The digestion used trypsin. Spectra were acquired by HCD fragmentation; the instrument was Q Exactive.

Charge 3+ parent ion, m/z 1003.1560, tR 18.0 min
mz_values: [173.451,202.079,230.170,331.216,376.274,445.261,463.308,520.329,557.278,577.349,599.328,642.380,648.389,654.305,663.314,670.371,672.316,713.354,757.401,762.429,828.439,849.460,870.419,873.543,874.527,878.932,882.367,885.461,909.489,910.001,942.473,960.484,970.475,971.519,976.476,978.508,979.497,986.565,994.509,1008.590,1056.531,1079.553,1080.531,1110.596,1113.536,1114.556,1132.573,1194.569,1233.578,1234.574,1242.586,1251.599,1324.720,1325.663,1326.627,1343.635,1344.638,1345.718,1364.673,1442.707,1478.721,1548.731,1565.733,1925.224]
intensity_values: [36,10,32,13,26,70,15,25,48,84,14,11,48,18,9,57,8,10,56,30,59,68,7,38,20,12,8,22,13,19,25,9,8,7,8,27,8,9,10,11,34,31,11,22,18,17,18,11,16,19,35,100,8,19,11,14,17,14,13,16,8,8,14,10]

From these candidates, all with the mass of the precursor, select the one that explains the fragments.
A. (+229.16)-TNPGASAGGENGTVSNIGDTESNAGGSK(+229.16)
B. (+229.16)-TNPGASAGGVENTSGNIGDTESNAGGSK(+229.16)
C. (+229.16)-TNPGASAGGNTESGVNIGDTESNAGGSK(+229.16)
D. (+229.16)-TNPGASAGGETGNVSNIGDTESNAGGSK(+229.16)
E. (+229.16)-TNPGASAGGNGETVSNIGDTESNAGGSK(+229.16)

Answer: E

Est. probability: 99%
Matched peaks: {"202.079": "internal-SN", "230.170": "intact tag", "331.216": "b1", "376.274": "y1", "445.261": "b2", "463.308": "y2", "520.329": "y3", "577.349": "y4", "599.328": "b4", "642.380": "a5", "648.389": "y5", "670.371": "b5", "757.401": "b6", "762.429": "y6", "828.439": "b7", "849.460": "y7", "885.461": "b8", "942.473": "b9", "960.484": "y8-H2O", "976.476": "y18++", "978.508": "y8", "1056.531": "b10", "1079.553": "y9", "1113.536": "b11", "1194.569": "y10", "1233.578": "y25++", "1234.574": "y11-NH3", "1242.586": "b12", "1251.599": "y11", "1326.627": "b13-NH3", "1343.635": "b13", "1344.638": "b13 13C", "1364.673": "y12", "1442.707": "b14", "1478.721": "y13", "1548.731": "y14-NH3", "1565.733": "y14"}